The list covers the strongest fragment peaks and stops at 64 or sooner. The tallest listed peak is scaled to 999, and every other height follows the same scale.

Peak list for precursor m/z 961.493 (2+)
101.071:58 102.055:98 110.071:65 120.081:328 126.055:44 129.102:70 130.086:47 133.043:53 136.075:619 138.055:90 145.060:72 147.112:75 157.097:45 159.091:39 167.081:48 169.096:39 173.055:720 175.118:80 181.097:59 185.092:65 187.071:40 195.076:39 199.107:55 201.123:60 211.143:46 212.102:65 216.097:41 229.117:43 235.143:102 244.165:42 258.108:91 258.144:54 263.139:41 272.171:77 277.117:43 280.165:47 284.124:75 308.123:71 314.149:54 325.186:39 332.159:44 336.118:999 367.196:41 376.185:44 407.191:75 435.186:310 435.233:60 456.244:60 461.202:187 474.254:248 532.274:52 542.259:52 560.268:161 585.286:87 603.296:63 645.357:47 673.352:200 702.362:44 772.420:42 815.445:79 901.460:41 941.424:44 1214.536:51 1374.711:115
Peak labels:
y1: 147.11
y4: 474.25
y5: 603.30
y6: 702.36
y7: 815.45
y12: 1374.71
b1: 173.06
b2: 336.12
b3: 435.19
y1-H2O: 129.10
y1-NH3: 130.09
y2-H2O: 258.14
y4-H2O: 456.24
y5-H2O: 585.29
a1: 145.06
a2: 308.12
a3: 407.19
int PS-CO: 157.10
int PS-H2O: 167.08
int PT-H2O: 181.10
int PS: 185.09
int PT: 199.11
int EV-CO: 201.12
int LP: 211.14
int EV: 229.12
int YV-CO: 235.14
int YV: 263.14
int FE: 277.12
int PSF-H2O: 314.15
int PSF: 332.16
int FEV: 376.19
int PSFE: 461.20
int PSFEV: 560.27
int PSFEVL: 673.35
Imm-E: 102.06
Imm-F: 120.08
Imm-Y: 136.08
Sequences that fit:
  [Carbamyl]-EYVLPSFEVLVEPTEK	90%
PTMs: carbamylation on the N-terminus; Elemental formula: C89H136N18O29; Monoisotopic mass: 1920.9721 Da; Share of listed intensity explained: 79%; Cleavages seen: 9 of 15; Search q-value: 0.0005; From protein: Complement C3 (C3, P01026); Location: 226-241; Species: Rattus norvegicus; Neutral mass: 1920.971 Da; Stretches of unproven order: P5-V9, P13-E15

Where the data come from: The sample material stems from Rattus norvegicus. The peptides come from proteins digested with trypsin.